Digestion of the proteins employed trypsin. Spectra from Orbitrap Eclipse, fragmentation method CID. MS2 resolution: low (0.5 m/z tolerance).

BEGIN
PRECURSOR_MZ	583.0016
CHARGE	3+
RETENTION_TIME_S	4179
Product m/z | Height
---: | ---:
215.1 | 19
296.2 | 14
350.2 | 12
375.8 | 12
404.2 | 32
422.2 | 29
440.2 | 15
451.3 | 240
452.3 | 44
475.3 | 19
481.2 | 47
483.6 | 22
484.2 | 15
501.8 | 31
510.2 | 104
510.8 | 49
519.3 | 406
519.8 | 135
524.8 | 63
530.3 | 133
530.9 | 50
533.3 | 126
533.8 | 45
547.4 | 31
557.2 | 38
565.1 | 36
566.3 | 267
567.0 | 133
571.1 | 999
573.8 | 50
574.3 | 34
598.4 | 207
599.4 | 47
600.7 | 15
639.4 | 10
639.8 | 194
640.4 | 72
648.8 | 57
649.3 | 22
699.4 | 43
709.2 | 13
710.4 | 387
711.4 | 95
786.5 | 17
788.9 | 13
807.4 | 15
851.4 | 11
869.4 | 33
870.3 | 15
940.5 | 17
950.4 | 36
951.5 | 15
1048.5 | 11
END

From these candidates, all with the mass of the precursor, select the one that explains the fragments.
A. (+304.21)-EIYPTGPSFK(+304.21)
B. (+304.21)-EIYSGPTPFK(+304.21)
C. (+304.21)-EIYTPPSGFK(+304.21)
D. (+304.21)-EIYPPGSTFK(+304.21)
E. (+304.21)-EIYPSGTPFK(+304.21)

D. Matches among the b and y ions: 8 for A, 8 for B, 6 for C, 13 for D and 9 for E.

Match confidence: 99%
Annotated peaks:
451.3 → y1
598.4 → y2
699.4 → y3
422.2 → y5++
940.5 → y6
547.4 → b2
710.4 → b3
481.2 → b6++
1048.5 → b7
524.8 → b7++
510.2 → y7-H2O++
530.3 → b2-NH3
566.3 → b8-H2O++
639.8 → b9-H2O++
519.3 → y7++ or a2
452.3 → y1 iso1
599.4 → y2 iso1
711.4 → b3 iso1